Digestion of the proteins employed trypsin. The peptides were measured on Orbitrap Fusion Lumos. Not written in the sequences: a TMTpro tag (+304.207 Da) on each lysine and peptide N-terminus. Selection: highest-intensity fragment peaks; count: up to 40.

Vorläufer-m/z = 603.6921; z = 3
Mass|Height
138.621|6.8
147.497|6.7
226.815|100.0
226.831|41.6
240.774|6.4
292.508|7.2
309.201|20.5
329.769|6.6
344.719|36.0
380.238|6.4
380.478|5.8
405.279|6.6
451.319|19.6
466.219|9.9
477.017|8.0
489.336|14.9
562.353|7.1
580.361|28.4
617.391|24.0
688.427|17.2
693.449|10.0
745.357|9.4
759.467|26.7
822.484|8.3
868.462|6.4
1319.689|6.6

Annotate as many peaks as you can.
451.319 is y1; 580.361 is y2; 693.449 is y3; 822.484 is y4; 489.336 is b2; 617.391 is b3; 688.427 is b4; 759.467 is b5; 562.353 is y2-H2O

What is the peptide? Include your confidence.
1. AIQAALDELQ(deam)K: 99%

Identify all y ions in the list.
y1, y2, y3 and y4.